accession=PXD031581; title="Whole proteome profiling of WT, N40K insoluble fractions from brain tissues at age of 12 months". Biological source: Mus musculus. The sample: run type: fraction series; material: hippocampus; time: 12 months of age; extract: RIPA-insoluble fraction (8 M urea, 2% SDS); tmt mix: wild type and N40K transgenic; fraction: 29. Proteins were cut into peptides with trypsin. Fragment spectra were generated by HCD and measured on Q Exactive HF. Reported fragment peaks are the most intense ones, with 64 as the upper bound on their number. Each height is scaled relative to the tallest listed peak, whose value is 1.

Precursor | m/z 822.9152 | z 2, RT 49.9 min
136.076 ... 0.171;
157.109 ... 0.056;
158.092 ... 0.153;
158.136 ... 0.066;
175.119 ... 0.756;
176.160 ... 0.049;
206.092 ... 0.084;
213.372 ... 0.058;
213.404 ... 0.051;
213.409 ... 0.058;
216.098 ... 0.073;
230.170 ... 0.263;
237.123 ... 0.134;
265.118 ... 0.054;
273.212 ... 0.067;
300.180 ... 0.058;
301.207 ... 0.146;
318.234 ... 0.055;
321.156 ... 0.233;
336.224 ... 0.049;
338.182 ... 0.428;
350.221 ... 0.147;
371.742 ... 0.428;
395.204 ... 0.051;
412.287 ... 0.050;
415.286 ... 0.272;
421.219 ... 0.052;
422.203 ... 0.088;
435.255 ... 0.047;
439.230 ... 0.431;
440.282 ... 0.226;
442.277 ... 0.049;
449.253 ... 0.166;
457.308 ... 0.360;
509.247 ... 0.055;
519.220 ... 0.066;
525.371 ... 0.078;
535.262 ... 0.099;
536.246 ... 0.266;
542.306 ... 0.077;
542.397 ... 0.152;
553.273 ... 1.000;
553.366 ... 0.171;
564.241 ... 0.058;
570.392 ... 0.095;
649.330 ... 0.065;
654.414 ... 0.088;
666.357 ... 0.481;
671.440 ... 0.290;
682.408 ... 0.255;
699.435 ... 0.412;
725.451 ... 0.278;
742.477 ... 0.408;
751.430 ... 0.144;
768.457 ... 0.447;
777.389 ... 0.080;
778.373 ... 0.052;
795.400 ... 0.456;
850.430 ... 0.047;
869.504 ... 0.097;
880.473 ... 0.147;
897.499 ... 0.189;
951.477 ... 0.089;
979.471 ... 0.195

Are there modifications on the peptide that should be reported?
Yes. To be listed: a TMT 6/10/11-plex tag on the N-terminus and trioxidation on C5.

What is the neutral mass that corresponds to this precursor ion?
The expression (m/z − 1.00728) × 2 evaluates to 1643.816 Da.

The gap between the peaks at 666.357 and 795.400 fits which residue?
The gap comes to 129.043. The residue that fits is glutamate (E), residue mass 129.043.

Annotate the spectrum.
[(136.076, "Y immonium"), (157.109, "y1-18"), (158.092, "y1-17"), (175.119, "y1"), (216.098, "int(NT)"), (230.170, "tag ion"), (237.123, "int(TY-28)"), (265.118, "int(TY)"), (273.212, "a1"), (301.207, "b1"), (321.156, "y2-17"), (338.182, "y2"), (421.219, "y3-18"), (422.203, "y3-17"), (439.230, "y3"), (440.282, "b2-17"), (457.308, "b2"), (535.262, "y4-18"), (536.246, "y4-17"), (542.397, "a3"), (553.273, "y4"), (553.366, "b3-17"), (570.392, "b3"), (649.330, "y5-17"), (666.357, "y5"), (671.440, "a4"), (682.408, "b4-17"), (699.435, "b4"), (777.389, "y6-18"), (778.373, "y6-17"), (795.400, "y6"), (850.430, "b5"), (951.477, "a6"), (979.471, "b6")]

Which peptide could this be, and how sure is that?
[+229.1629]-ARLEC[+47.9847]EINTYR (very likely, 90%)